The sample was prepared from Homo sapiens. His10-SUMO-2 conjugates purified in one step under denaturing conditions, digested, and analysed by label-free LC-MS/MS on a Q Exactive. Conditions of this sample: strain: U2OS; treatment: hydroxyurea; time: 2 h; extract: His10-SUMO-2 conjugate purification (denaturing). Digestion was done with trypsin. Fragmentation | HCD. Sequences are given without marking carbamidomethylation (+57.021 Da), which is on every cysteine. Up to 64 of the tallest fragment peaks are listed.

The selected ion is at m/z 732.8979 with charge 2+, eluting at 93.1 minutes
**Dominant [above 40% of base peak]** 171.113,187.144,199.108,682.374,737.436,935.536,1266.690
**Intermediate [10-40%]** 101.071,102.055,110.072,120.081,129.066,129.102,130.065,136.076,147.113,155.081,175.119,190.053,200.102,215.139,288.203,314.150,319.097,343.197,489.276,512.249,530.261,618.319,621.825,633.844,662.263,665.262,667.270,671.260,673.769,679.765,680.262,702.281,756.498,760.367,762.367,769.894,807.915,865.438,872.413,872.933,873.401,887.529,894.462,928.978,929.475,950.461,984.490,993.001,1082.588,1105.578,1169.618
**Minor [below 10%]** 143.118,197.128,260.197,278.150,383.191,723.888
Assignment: TPPSFPTPPPWLK 0.99
Modifications: none
Precursor mass error: -0.0 ppm
Explained intensity: 45%
Source protein: Autism susceptibility gene 2 protein (AUTS2, Q8WXX7)
Protein positions: 799-811
Species: Homo sapiens
Measured neutral mass: 1463.781 Da
Order taken from the database: P3-S4, P6-T7, P8-W11
What each peak is: immonium F at 120.081, y1-H2O at 129.102, y1 at 147.113, a2 at 171.113, b2 at 199.108, y2 at 260.197, b3-H2O at 278.150, b4 at 383.191, b5-H2O at 512.249, b5 at 530.261, y11²⁺ at 633.844, y12²⁺ at 682.374, precursor-H2O²⁺ at 723.888, y6 at 737.436, y8 at 935.536, y11 at 1266.690